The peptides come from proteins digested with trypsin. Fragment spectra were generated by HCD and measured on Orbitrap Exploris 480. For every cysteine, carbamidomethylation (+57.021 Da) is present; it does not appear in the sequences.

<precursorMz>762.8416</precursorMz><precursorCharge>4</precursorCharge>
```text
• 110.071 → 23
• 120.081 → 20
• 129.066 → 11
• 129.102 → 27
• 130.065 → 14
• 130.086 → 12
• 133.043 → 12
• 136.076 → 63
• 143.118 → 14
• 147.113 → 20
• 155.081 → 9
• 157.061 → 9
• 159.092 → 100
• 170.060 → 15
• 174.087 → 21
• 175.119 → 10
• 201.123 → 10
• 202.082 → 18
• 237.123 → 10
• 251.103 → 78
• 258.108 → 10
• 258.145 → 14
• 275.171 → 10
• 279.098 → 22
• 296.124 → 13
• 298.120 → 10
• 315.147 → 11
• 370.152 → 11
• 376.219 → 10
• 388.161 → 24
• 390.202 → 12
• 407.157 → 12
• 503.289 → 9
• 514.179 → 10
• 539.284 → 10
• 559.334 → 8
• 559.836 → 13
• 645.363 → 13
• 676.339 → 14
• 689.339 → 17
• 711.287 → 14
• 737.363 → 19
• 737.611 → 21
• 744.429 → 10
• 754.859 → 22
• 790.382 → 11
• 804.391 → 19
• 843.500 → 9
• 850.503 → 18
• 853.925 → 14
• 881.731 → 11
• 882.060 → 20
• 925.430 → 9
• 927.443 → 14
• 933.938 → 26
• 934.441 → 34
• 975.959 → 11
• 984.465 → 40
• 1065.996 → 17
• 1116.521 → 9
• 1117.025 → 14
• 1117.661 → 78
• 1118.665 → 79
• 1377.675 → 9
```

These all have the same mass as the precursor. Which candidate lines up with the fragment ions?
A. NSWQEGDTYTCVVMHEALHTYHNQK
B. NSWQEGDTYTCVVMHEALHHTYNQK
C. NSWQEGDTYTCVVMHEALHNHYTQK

Answer: C

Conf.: 99%
What each peak is:
110.071  imm. H
129.102  y1-H2O
130.086  y1-NH3
133.043  imm. C(cam)
136.076  imm. Y
147.113  y1
159.092  imm. W
174.087  a2
202.082  b2
258.108  int QE
258.145  y2-NH3
275.171  y2
315.147  int WQ
370.152  b3-H2O
376.219  y3
388.161  b3
539.284  y4
676.339  y5
689.339  y11 2+
754.859  y12 2+
790.382  y6
804.391  y13 2+
853.925  y14 2+
925.430  y15-NH3 2+
927.443  y7
933.938  y15 2+
934.441  y15 2+ iso1
975.959  y16-NH3 2+
984.465  y16 2+
1065.996  y17 2+
1116.521  y18 2+
1117.025  y18 2+ iso1
1377.675  y11